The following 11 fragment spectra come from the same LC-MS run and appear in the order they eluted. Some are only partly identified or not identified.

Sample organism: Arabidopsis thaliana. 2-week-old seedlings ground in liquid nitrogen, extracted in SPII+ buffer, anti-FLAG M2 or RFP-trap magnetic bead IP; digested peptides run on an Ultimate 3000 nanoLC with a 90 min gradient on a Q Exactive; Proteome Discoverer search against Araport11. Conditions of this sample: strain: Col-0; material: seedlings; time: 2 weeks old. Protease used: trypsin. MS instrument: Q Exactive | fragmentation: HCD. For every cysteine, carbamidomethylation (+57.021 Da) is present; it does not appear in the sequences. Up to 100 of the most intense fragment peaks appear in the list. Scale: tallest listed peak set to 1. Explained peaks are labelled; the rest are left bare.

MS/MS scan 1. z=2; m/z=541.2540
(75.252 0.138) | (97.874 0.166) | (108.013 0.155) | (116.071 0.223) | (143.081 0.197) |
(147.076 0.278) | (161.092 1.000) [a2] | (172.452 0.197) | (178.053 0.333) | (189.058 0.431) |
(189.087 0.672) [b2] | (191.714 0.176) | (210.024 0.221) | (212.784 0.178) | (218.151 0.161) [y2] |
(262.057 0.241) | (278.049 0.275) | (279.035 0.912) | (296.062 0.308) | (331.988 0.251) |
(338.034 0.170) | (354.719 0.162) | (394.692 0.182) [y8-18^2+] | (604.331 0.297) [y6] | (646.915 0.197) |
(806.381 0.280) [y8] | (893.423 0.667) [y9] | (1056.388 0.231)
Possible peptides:
- TSSSDSAEVAK (90%)
Monoisotopic mass: 1080.4935 Da
From protein: Coilin (COIL, Q8RWK8)
Protein's organism: Arabidopsis thaliana
Neutral mass: 1080.493 Da

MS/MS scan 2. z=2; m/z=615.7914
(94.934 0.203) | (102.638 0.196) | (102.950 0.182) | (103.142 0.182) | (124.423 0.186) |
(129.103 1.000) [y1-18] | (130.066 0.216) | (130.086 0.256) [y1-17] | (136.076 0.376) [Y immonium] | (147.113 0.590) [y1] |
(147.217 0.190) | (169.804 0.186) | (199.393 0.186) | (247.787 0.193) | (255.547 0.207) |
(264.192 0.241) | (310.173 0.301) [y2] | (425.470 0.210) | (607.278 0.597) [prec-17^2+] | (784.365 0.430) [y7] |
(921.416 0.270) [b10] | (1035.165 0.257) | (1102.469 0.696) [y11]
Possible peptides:
- KGSSSGGSWSYK (90%)
Monoisotopic mass: 1229.5677 Da
From protein: Coilin (COIL, Q8RWK8)
Protein's organism: Arabidopsis thaliana
Neutral mass: 1229.568 Da

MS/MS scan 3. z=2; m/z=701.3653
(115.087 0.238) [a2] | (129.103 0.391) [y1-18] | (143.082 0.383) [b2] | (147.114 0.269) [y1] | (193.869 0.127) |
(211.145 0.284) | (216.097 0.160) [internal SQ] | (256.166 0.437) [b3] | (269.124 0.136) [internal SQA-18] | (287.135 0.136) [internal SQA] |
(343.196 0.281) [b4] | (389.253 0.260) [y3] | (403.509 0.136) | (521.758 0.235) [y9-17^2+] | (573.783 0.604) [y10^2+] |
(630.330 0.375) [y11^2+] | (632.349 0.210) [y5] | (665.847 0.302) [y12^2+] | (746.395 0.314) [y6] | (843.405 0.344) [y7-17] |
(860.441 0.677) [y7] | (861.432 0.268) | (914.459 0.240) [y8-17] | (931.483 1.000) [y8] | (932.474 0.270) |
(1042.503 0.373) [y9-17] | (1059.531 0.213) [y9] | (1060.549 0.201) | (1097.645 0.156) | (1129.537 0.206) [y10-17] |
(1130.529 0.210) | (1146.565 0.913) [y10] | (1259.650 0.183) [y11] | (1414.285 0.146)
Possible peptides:
- AALSQANNGWNKK (99%)
Monoisotopic mass: 1400.7161 Da
From protein: Coilin (COIL, Q8RWK8)
Protein's organism: Arabidopsis thaliana
Neutral mass: 1400.716 Da

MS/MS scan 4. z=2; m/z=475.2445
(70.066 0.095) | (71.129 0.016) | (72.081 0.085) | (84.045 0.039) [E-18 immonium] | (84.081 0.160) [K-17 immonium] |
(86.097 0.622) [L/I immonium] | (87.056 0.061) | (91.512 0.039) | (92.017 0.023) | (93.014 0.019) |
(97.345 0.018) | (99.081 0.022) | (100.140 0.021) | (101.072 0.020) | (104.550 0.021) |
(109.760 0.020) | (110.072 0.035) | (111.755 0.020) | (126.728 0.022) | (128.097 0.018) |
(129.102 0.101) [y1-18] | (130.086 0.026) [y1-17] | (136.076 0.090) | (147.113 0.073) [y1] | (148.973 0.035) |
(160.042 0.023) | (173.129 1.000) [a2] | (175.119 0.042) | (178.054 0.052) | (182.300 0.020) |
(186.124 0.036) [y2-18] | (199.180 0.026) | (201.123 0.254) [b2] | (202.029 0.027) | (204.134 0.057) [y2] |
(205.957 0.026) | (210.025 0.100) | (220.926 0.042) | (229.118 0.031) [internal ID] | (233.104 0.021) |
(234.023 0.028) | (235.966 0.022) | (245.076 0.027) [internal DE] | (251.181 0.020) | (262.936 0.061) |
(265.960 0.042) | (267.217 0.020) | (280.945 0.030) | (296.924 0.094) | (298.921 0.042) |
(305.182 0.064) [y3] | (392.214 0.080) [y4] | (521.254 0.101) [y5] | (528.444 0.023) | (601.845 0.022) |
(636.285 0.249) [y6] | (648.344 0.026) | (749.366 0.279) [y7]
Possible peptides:
- SLIDESTGK (99%)
Monoisotopic mass: 948.4764 Da
From protein: Subtilisin-like protease SBT1.6 (SBT1.6, O49607)
Protein's organism: Arabidopsis thaliana
Neutral mass: 948.474 Da

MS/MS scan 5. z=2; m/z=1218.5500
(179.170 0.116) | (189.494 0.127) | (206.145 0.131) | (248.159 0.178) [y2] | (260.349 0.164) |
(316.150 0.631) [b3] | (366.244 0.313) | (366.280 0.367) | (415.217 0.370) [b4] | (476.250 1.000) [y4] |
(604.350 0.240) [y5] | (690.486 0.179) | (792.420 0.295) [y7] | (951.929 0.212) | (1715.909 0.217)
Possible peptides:
- SLDVQSANNDEQNNDSTKPMTK (90%)
Monoisotopic mass: 2435.0871 Da
From protein: Coilin (COIL, Q8RWK8)
Protein's organism: Arabidopsis thaliana
Neutral mass: 2435.085 Da

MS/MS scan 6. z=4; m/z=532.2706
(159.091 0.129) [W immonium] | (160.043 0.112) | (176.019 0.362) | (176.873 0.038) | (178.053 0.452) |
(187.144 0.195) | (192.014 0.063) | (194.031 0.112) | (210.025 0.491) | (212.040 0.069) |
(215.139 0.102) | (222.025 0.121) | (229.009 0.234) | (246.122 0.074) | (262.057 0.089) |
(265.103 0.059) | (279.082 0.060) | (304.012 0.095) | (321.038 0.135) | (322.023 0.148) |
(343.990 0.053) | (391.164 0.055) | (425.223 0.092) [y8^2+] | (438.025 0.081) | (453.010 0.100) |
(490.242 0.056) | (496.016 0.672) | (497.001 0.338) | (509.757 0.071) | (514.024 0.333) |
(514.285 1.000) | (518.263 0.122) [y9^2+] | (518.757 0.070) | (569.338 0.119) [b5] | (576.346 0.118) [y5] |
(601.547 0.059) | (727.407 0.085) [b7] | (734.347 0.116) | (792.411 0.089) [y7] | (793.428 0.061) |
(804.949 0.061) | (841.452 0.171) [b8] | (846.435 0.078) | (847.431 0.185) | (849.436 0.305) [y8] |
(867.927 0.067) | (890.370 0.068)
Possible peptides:
- ALRLDTGNYSWGSEATTRK (90%)
Monoisotopic mass: 2125.0552 Da
From protein: Small ribosomal subunit protein eS8z (RPS8A, Q93VG5)
Protein's organism: Arabidopsis thaliana
Neutral mass: 2125.053 Da

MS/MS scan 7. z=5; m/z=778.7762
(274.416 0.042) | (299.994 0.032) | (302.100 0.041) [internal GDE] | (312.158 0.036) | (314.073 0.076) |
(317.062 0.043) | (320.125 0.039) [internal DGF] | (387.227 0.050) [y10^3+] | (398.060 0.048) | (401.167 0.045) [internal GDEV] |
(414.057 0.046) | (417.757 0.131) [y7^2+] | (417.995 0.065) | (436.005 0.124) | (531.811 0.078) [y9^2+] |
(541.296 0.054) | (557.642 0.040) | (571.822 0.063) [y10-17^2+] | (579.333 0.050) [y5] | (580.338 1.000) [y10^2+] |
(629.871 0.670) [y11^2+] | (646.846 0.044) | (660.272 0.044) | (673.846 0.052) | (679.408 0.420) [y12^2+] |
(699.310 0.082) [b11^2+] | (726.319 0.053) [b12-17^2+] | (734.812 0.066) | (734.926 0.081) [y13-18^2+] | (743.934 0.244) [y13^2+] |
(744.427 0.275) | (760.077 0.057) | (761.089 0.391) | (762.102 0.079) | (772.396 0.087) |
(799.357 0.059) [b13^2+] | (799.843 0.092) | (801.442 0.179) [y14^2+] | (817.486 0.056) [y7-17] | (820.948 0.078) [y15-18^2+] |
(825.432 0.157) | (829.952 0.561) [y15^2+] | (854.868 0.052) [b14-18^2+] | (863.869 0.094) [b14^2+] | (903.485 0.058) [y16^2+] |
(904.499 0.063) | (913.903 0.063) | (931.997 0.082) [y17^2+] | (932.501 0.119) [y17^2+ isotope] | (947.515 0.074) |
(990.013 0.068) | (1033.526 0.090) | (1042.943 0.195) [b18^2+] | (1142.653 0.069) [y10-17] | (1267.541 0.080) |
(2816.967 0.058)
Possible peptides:
- EKHCETLENQQAEEVSDGFGDEVVPVEVRPGHIR (90%)
Monoisotopic mass: 3888.8337 Da
From protein: Coilin (COIL, Q8RWK8)
Protein's organism: Arabidopsis thaliana
Neutral mass: 3888.845 Da

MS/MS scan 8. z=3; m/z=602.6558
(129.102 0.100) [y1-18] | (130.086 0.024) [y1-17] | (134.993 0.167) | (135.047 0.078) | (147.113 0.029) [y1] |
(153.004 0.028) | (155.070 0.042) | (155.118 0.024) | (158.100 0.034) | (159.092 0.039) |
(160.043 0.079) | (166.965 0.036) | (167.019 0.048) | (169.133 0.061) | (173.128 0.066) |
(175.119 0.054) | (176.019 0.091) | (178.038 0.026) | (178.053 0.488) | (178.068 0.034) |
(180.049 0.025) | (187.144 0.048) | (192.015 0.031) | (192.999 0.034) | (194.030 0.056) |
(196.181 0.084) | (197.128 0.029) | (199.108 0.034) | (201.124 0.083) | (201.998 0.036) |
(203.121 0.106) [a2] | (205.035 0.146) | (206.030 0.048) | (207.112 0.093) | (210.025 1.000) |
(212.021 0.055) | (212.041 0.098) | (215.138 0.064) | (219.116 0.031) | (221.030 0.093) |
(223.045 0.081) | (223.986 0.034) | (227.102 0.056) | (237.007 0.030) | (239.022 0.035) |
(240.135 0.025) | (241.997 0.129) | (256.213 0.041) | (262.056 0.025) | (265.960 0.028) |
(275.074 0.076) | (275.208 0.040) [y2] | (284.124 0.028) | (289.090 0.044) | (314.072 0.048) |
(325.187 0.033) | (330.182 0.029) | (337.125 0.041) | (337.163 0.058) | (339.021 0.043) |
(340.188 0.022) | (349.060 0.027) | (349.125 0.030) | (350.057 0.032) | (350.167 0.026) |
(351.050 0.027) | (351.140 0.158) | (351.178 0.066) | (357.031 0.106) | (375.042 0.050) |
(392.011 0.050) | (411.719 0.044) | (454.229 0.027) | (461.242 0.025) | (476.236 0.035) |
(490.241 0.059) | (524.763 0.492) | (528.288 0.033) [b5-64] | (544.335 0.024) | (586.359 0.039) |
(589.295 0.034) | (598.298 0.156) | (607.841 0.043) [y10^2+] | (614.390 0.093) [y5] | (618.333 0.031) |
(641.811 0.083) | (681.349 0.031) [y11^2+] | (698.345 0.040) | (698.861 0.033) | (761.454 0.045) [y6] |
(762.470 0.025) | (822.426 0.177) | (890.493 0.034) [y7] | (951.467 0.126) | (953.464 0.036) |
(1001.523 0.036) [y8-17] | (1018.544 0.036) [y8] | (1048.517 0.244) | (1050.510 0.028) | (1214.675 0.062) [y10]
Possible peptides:
- MVTLM(ox)PVQEFPIEKK (45%)
- M(ox)VTLMPVQEFPIEKK (40%)
The site of the modification is ambiguous.
From protein: Coilin (COIL, Q8RWK8)
Protein's organism: Arabidopsis thaliana
Neutral mass: 1804.946 Da

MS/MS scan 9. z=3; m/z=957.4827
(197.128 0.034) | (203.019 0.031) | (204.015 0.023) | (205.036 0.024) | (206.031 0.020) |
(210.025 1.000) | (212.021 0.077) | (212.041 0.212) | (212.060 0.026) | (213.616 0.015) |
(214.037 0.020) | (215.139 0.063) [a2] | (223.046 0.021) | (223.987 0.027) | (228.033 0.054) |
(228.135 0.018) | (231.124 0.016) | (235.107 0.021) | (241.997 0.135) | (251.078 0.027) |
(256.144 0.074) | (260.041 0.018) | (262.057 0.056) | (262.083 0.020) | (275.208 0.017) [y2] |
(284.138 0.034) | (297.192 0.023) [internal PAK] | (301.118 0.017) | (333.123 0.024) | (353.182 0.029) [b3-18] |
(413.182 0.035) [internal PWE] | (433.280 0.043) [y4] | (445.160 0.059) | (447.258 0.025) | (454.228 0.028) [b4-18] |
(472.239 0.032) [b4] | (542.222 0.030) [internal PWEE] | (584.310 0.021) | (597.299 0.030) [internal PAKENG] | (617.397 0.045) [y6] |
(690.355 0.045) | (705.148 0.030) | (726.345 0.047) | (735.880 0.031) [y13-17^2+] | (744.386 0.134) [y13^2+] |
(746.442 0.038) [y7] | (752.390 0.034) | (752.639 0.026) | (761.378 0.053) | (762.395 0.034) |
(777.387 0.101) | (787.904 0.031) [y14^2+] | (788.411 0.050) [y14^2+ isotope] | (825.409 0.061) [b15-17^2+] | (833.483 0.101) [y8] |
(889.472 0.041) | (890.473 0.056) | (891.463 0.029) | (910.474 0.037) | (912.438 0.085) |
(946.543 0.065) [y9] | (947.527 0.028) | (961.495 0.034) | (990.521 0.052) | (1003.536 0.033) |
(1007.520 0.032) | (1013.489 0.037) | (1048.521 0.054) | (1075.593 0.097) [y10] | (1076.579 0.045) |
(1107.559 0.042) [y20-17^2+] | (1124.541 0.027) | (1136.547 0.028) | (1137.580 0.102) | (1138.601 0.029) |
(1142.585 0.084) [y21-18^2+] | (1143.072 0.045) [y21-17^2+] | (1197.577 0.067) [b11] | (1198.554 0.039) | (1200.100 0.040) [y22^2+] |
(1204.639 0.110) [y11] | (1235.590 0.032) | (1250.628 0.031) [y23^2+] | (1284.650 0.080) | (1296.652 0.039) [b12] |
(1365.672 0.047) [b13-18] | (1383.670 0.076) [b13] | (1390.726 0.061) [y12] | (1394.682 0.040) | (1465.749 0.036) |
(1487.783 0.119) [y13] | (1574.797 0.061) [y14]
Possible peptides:
- ELQTPAKENGEVSPWEELSEALSAKK (99%)
Monoisotopic mass: 2869.4345 Da
From protein: Coilin (COIL, Q8RWK8)
Protein's organism: Arabidopsis thaliana
Neutral mass: 2869.426 Da
Probable co-eluting peptide: DAEEWFFTKTEELNR (2+), giving y6 761.378, y7 889.472, y8 990.521, y9 1137.580, y10 1284.650

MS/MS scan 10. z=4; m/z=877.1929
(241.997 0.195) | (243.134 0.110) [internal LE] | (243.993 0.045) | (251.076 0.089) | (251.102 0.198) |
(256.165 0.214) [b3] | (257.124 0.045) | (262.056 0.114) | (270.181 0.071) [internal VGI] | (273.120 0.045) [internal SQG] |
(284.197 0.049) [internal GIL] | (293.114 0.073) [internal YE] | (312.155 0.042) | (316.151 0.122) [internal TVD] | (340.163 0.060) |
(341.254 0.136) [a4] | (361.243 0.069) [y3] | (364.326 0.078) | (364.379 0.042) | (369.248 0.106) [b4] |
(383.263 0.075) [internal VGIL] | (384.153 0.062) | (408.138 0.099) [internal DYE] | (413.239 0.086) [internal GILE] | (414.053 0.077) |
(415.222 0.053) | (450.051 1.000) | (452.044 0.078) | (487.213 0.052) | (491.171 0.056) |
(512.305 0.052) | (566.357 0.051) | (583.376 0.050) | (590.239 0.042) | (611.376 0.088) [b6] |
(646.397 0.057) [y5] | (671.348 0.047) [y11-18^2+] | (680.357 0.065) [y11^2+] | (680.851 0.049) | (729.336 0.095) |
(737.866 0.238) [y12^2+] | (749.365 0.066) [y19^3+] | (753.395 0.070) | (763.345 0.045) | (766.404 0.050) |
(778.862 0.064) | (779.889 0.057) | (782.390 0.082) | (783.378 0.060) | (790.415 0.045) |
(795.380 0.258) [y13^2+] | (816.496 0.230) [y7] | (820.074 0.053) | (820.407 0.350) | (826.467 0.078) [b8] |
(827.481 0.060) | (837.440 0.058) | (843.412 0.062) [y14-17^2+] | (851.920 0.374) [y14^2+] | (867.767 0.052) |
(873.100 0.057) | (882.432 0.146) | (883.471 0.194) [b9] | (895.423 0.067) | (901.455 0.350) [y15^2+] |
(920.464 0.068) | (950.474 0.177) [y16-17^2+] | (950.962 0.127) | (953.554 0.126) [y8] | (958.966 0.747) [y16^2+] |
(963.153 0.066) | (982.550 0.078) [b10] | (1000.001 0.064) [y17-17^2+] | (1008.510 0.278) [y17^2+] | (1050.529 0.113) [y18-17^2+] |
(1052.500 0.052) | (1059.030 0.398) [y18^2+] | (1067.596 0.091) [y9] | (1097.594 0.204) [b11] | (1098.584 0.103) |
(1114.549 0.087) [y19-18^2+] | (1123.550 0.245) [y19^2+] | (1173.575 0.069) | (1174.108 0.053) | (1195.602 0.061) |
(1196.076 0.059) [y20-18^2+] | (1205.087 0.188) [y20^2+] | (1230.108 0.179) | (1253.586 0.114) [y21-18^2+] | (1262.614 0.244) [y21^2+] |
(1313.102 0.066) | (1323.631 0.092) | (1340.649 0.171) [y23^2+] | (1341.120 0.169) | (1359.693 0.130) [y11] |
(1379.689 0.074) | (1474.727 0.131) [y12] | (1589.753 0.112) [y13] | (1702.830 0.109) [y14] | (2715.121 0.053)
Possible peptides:
- VVGILESQGVDYETVDVLDDEYNHGLRETLK (99%)
Monoisotopic mass: 3504.7260 Da
Neutral mass: 3504.742 Da

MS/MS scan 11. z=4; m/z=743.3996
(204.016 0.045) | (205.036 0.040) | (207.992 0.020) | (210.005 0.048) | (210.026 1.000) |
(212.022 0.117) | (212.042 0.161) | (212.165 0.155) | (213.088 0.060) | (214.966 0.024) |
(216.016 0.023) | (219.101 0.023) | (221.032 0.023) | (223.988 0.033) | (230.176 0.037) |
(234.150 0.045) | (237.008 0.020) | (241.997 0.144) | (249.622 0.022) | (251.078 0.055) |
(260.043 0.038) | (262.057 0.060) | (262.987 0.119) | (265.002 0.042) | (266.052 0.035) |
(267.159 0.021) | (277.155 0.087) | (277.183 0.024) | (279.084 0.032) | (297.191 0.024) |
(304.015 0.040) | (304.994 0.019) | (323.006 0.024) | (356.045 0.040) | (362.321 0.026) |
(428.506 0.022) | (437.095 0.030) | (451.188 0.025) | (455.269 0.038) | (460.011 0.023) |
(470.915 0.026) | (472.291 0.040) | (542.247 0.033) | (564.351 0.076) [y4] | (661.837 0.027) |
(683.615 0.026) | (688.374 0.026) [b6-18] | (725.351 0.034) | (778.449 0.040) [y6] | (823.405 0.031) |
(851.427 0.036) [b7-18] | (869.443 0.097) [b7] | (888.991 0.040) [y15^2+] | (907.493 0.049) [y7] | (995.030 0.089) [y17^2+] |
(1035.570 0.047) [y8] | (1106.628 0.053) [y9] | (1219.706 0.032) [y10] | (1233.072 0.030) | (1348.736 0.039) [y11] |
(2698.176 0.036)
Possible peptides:
- KFETLSYLPDLTDVELAKEVDYLLR (90%)
Monoisotopic mass: 2969.5638 Da
Neutral mass: 2969.569 Da